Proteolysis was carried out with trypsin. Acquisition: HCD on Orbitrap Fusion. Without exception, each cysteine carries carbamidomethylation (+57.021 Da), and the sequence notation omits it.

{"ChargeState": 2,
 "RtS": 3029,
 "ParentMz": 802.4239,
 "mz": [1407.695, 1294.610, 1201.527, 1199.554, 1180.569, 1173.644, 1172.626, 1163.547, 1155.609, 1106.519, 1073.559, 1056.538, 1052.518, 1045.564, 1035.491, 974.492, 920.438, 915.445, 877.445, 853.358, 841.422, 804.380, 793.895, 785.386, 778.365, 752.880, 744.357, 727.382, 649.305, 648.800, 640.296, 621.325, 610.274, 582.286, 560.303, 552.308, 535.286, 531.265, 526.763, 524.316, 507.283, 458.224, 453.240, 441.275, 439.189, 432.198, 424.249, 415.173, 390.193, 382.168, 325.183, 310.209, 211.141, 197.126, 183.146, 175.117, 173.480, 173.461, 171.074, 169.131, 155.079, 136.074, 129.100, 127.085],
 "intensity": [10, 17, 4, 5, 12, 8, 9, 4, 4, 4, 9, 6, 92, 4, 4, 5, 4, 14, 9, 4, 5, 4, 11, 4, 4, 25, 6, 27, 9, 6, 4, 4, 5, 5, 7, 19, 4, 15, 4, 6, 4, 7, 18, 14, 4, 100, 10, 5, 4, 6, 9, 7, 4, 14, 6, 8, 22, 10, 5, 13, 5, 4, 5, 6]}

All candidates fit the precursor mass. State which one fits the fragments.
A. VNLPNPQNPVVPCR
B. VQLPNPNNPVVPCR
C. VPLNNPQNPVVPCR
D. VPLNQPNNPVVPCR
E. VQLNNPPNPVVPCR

D

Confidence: high
Interpreted peaks:
ion	m/z
y1+	175.117
y3+	432.198
y4+	531.265
y6+	727.382
y7+	841.422
y9+	1052.518
y9++	526.763
y10+	1180.569
y11+	1294.610
y12+	1407.695
y13++	752.880
b2+	197.126
b3+	310.209
b4+	424.249
b5+	552.308
b8+	877.445
b9+	974.492
b10+	1073.559
b11+	1172.626
y3-NH3+	415.173
y9-NH3+	1035.491
y10-NH3+	1163.547
y13-NH3++	744.357
b5-NH3+	535.286
b10-NH3+	1056.538
b11-NH3+	1155.609
a2+	169.131
a10+	1045.564
parent-NH3++	793.895
internal PL-CO	183.146
internal PL	211.141
internal PLN	325.183
internal PLNQ	453.240
internal PNNPVV	621.325